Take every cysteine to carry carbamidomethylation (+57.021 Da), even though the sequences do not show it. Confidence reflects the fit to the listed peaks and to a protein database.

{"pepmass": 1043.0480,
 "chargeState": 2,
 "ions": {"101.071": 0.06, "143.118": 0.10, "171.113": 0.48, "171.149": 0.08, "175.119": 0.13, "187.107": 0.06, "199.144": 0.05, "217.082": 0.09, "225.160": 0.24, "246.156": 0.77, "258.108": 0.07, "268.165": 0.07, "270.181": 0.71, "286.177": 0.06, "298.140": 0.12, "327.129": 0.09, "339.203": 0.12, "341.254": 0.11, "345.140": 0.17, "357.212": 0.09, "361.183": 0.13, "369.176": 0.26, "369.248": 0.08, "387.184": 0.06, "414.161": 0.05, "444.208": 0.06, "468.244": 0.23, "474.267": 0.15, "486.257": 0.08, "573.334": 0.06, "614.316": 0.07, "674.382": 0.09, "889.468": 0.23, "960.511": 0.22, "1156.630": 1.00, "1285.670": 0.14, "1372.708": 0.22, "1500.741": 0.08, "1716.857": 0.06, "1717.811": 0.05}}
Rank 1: VAVVSEQSEPVASQTVLDAR (confidence 0.99)
Molecular formula: C88H149N25O33; Monoisotopic mass: 2084.0750 Da; Bond coverage: 14 of 19; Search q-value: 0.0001; From protein: Sulfite reductase [NADPH] subunit beta (cys-4, Q7S8U6); Residues: 217-236; Organism: Neurospora crassa; Observed mass: 2084.081 Da; Order not shown by the fragments: V1-A2, S5-Q7, P10-V11, S13-Q14
Identified fragments:
1156.630	y11+
246.156	y2+
270.181	b3+
171.113	b2+
889.468	y8+
1372.708	y13+
960.511	y9+
345.140	internal-SEQ
474.267	y4+
1285.670	y12+
361.183	y3+
175.119	y1+
341.254	a4+
143.118	a2+
674.382	y6+
217.082	internal-SE
327.129	internal-SEQ-H2O
357.212	internal-AVVS
369.248	b4+
171.149	internal-VV-CO
258.108	internal-EQ
268.165	internal-PVA
573.334	y5+
286.177	internal-VVS
187.107	internal-VS
101.071	immonium Q
444.208	internal-VSEQ
199.144	internal-VV

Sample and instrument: Sampled organism(s): Neurospora crassa. Sample conditions: strain: FGSC 2489; genotype: wild type; medium: Vogel's salts, pre-grown on 2% sucrose; treatment: glucomannodextrins; dose: 2 mM; time: 2 minute. Protein digestion was performed with trypsin. Mass spectrometer: Q Exactive.